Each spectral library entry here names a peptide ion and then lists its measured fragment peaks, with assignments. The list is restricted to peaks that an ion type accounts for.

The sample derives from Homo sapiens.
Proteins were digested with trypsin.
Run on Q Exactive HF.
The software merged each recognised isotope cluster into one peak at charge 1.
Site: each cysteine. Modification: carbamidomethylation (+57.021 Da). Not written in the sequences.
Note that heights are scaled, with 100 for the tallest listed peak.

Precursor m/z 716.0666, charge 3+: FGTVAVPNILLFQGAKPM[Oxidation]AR
- (120.081, 36) "imm. F"
- (175.119, 28) "y1"
- (205.097, 8) "b2"
- (288.134, 14) "b3-H2O"
- (306.145, 11) "b3"
- (325.187, 24) "internal PNI"
- (438.271, 22) "internal PNIL"
- (458.240, 10) "b5-H2O"
- (490.244, 7) "y4"
- (551.356, 16) "internal PNILL"
- (746.398, 12) "y7"
- (874.456, 9) "y8"
- (957.528, 9) "y9-CH4SO"
- (1021.524, 16) "y9"
- (1134.609, 9) "y10"
- (1247.694, 7) "y11"
- (1507.875, 33) "y14-CH4SO"
- (1571.874, 100) "y14"
- (1670.941, 23) "y15"
- (1741.980, 16) "y16"
Match probability: 99%